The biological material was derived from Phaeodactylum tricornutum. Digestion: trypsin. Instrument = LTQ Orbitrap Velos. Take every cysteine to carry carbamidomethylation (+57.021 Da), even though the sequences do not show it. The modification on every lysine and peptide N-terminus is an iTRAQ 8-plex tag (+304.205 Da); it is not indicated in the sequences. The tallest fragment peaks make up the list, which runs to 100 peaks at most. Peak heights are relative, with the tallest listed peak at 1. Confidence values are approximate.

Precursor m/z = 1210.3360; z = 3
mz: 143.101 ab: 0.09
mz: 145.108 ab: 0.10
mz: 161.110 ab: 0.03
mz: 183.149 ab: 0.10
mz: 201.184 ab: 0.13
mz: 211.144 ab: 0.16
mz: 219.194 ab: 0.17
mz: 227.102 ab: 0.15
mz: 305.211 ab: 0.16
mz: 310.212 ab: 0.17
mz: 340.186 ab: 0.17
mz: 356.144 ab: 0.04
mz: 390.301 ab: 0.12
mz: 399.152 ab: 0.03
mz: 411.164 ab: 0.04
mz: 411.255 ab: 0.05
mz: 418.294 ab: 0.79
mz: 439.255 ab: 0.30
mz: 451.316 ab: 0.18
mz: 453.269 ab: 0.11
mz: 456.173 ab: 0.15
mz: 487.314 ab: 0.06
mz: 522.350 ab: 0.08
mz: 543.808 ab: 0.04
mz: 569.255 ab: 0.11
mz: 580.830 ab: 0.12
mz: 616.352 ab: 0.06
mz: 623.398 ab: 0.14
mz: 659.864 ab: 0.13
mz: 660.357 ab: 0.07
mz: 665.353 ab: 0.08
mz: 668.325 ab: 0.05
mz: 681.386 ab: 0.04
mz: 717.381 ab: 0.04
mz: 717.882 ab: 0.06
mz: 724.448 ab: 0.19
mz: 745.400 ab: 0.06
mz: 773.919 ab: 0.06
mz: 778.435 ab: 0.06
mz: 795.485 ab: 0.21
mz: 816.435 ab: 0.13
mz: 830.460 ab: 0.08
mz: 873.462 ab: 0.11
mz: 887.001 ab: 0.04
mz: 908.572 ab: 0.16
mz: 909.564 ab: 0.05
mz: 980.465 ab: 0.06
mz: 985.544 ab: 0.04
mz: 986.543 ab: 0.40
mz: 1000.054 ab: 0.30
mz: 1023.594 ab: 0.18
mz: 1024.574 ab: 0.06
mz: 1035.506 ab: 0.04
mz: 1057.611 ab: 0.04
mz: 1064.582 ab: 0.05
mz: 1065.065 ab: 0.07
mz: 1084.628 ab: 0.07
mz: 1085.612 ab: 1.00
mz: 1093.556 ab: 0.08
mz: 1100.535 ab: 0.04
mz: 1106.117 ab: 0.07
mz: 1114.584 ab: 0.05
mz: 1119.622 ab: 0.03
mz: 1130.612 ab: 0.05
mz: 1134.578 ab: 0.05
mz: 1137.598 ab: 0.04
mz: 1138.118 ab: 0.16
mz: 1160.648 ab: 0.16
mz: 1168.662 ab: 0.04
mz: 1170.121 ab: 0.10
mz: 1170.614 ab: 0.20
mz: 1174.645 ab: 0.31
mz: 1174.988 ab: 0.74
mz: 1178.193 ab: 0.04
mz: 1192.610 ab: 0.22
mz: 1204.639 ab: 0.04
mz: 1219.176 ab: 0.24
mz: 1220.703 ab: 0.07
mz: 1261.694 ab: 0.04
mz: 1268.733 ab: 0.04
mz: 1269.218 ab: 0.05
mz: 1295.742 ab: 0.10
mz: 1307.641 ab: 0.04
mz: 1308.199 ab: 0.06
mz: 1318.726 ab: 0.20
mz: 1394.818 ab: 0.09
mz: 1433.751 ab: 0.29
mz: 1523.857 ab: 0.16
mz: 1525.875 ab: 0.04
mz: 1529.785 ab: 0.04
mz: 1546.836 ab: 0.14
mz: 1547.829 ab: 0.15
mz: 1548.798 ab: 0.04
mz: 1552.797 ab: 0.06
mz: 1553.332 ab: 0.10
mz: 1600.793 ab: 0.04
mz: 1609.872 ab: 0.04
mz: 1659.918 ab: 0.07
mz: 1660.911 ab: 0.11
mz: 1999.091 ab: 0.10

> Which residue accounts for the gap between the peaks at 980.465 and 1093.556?
Observed difference: 113.091. Matching residue: leucine or isoleucine (L/I). Residue mass: 113.084.

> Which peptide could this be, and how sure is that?
ICQ(deam)ESGLVPIVEPEILIDGTHDLATTAK, probability 90%

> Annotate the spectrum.
intact tag: 305.211
internal-LVP: 310.212
internal-PEI: 340.186
internal-EPE: 356.144
a1: 390.301
internal-DGTH: 411.164
b1: 418.294
internal-PIVE: 439.255
y1: 451.316
internal-PEIL: 453.269
y2: 522.350
y8^2+: 580.830
y3: 623.398
y10^2+: 659.864
y11^2+: 717.381
y11^2+ isotope: 717.882
y4: 724.448
y12^2+: 773.919
y5: 795.485
y13^2+: 830.460
y14^2+: 887.001
y6: 908.572
b6: 980.465
y16^2+: 1000.054
y7: 1023.594
y17^2+: 1064.582
b7: 1093.556
y8: 1160.648
b8: 1192.610
precursor-NH3^3+: 1204.639
y20^2+: 1219.176
y9: 1261.694
y10: 1318.726
y11: 1433.751
y12-NH3: 1529.785
y12: 1546.836
y12 isotope: 1547.829
y13: 1659.918
y13 isotope: 1660.911
y16: 1999.091

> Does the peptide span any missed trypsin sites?
No site was missed.

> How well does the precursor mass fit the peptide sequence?
The calculated m/z comes out at 1210.3250, for an error of +9.1 ppm.